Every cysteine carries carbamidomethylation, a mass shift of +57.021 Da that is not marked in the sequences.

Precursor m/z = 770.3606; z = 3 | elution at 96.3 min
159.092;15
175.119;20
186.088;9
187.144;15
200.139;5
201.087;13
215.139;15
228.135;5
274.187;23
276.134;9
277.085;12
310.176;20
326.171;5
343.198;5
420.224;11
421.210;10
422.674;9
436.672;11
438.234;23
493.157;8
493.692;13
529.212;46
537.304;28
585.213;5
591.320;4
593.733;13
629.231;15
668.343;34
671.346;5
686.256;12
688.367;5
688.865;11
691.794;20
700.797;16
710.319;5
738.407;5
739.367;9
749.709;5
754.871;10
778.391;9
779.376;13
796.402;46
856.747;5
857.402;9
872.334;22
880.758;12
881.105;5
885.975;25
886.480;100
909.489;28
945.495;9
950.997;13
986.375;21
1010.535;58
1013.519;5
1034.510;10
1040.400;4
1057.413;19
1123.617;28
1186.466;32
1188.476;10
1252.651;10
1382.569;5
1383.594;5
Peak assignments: y2+ +YK (310.176), y3+ +Q (438.234), y4+ +V (537.304), y5+ +M (668.343), y6+ +Q (796.402), y7+ +L (909.489), y8+ +T (1010.535), y9+ +I (1123.617), y10+ +E (1252.651), b5+ (629.231), b6+ +G (686.256), b7+ +W (872.334), b8+ +N (986.375), b9+ +A (1057.413), b10+ +E (1186.466), y3-H2O+ (420.224), y3-NH3+ (421.210), y6-NH3+ (779.376), b9-NH3+ (1040.400), b12-H2O+ (1382.569), internal QG (186.088), internal IT-CO (187.144), internal VQ-CO (200.139), internal AE (201.087), internal IT (215.139), internal VQ (228.135), internal TLQ (343.198), Imm-W (159.092)
Peptide call: CPQDQGWNAEITLQMVQYK - very likely; PCQDQGWNAEITLQMVQYK - long shot
Modifications: only the fixed ones; Intensity explained: 52%; Bond coverage: 13 of 18; Source protein: Pleckstrin homology-like domain family A member 1 (PHLDA1, Q8WV24); Protein positions: 266-284; Protein's organism: Homo sapiens

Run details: The analysed material came from Homo sapiens. The peptides come from proteins digested with trypsin. The data were collected using HCD fragmentation.